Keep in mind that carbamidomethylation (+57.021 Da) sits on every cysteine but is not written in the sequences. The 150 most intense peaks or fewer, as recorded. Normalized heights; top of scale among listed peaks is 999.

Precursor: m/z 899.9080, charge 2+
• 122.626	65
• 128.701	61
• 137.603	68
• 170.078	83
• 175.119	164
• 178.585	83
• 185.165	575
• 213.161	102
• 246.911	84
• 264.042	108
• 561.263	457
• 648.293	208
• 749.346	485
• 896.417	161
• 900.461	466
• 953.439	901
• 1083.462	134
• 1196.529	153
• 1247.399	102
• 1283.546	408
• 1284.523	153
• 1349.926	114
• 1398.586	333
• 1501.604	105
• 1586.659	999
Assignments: 175.119: y1, 561.263: y5, 648.293: y6, 749.346: y7, 896.417: y8, 953.439: y9, 1196.529: y11, 1283.546: y12, 1398.586: y13, 1586.659: y15, 213.161: b2, 185.165: a2
Candidates, best first:
1. IVSTDSNEGFTSPSSDR - 0.99
Modifications: none; Formula: C73H115N21O32; Error: -0.1 ppm; Intensity explained: 75%; Bond coverage: 10 of 16

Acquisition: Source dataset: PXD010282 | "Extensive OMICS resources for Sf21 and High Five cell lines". Organisms in this study: Spodoptera frugiperda and Trichoplusia ni. Recorded for this sample: strain: High Five; material: cells; extract: tryptic peptides, high pH reversed-phase prefractionated; method: MaxQuant Andromeda peak list, HCD FTMS. The protease used was trypsin. Charge deconvolution was applied to those fragments whose charge was readable.